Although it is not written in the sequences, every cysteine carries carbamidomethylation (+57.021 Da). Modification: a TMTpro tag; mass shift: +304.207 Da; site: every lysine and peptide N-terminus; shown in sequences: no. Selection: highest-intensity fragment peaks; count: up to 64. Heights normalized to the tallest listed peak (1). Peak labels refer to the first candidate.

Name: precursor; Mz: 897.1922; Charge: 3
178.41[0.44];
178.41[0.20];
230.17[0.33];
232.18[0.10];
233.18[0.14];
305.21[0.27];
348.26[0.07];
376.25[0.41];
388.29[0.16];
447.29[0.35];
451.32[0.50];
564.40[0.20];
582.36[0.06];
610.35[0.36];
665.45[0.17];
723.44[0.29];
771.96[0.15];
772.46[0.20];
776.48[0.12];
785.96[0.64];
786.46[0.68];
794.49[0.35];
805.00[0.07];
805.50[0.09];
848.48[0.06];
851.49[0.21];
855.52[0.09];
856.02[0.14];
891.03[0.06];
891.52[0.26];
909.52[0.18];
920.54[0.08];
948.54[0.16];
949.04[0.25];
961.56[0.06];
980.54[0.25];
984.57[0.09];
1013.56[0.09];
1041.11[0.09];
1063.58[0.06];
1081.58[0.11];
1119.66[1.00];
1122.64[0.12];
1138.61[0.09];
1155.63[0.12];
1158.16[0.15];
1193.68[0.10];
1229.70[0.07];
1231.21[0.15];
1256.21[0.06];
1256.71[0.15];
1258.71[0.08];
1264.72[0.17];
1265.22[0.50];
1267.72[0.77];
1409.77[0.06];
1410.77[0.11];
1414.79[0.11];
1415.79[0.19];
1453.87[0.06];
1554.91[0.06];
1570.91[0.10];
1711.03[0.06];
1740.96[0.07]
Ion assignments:
451.32 → y1 +K
564.40 → y2 +L
665.45 → y3 +T
794.49 → y4 +E
909.52 → y5 +D
1119.66 → y7 +PL
776.48 → y8^2 +K
805.00 → y9^2 +G
855.52 → y10^2 +T
376.25 → b1 +A
447.29 → b2 +A
610.35 → b3 +Y
723.44 → b4 +L
851.49 → b5 +Q
980.54 → b6 +E
1081.58 → b7 +T
1138.61 → b8 +G
1570.91 → b9 +K
785.96 → b9^2
891.03 → b11^2 +PL
948.54 → b12^2 +D
1063.58 → b14^2 +ET
348.26 → a1
582.36 → a3
891.52 → parent-17^3
305.21 → whole tag
786.46 → b9^2 M+1
805.50 → y9^2 M+1
856.02 → y10^2 M+1
949.04 → b12^2 M+1
Shortlist:
1) AAYLQETGKPLDETLK - confident
PTMs: only the fixed ones
Monoisotopic mass: 2688.5520 Da
Error: +1.0 ppm
Share of listed intensity explained: 59%
Bond coverage: 14 of 15
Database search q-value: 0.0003
Protein's organism: Homo sapiens
Precursor neutral mass: 2688.555 Da

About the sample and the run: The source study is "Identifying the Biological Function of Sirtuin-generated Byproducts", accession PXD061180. The sample is from Homo sapiens. The sample: strain: HCT116; material: cell lysate; extract: soluble fraction after 48-58 °C heat gradient; multiplexed treatments: water control, O-acetyl-ADP-ribose, ADP-ribose, nicotinamide, NAD, AMP (1 mM each). Protease for the digest: trypsin. Fragmentation: HCD; instrument: Orbitrap Fusion Lumos.